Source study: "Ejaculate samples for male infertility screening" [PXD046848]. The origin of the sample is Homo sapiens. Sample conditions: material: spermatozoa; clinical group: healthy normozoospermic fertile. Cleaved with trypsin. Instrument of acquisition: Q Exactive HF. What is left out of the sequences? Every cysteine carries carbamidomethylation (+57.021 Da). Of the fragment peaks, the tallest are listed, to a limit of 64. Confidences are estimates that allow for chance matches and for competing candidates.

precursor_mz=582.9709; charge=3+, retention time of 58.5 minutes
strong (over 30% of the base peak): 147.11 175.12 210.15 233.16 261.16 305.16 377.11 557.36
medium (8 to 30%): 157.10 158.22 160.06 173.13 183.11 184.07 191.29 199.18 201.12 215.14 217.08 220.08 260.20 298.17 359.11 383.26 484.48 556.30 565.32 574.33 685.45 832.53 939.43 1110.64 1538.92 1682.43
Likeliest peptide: FLCSEMFFKPSLIK
Probability: 0.99
Mass error: +1.4 ppm
Explained intensity: 47%
Bond coverage: 7 of 13
From protein: Actin-like protein 7A (ACTL7A, Q9Y615)
Location: 316-329
Protein's organism: Homo sapiens
Precursor neutral mass: 1745.891 Da
Fragment matches: 147.11 y1+, 260.20 y2+, 557.36 y5+, 685.45 y6+, 832.53 y7+, 1110.64 y9+, 261.16 b2+, 233.16 a2+, 298.17 PSL internal, 377.11 CSE internal